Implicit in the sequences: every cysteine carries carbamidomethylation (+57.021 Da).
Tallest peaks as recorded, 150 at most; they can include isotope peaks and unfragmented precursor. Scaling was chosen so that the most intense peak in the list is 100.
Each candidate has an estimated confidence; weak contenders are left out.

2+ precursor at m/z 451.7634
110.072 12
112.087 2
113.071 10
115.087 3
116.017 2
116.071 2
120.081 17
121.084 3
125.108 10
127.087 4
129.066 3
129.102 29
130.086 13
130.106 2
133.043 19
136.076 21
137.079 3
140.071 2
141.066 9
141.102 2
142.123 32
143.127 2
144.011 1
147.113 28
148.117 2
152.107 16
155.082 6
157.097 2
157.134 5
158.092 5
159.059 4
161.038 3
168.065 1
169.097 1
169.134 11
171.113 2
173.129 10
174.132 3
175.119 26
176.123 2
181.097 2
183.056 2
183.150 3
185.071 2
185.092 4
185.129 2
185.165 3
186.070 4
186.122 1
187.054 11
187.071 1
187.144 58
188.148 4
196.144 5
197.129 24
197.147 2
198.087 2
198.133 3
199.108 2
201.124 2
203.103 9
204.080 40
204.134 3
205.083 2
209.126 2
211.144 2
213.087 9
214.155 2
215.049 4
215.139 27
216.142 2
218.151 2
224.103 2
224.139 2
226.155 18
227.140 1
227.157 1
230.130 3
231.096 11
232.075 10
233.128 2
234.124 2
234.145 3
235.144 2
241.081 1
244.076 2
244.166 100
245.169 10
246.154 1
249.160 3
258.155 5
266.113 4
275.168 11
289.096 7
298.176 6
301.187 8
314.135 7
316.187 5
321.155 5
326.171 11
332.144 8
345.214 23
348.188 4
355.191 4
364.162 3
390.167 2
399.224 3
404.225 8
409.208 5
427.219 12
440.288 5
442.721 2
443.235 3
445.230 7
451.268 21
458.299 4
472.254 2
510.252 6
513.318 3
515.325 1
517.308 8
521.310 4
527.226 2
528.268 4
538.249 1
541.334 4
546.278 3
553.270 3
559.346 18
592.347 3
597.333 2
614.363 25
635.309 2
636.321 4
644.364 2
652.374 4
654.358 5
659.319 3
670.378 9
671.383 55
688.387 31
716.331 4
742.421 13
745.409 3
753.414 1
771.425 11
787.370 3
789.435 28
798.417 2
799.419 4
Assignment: LTETLTPK
Confidence in the match: 0.99
Precursor mass error: +0.2 ppm
Bonds covered: 7 of 7
Neutral mass: 901.512 Da
Order not fixed by the main ion series: none
Peak identities: 129.102 is y1-H2O, 130.086 is y1-NH3, 130.106 is y1-H2O M+1, 147.113 is y1, 148.117 is y1 M+1, 187.144 is a2, 188.148 is a2 M+1, 197.129 is b2-H2O, 198.133 is b2-H2O M+1, 215.139 is b2, 216.142 is b2 M+1, 226.155 is y2-H2O, 227.140 is y2-NH3, 227.157 is y2-H2O M+1, 244.166 is y2, 245.169 is y2 M+1, 314.135 is internal-TET-H2O, 316.187 is a3, 326.171 is b3-H2O, 332.144 is internal-TET, 345.214 is y3, 427.219 is b4-H2O, 440.288 is y4-H2O, 445.230 is b4, 458.299 is y4, 541.334 is y5-H2O, 559.346 is y5, 670.378 is y6-H2O, 688.387 is y6, 771.425 is y7-H2O, 789.435 is y7

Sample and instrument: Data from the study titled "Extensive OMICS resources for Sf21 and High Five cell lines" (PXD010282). The study covers Spodoptera frugiperda and Trichoplusia ni. Digestion was done with trypsin. Fragment peaks have been charge-reduced to 1+ wherever their charge could be determined.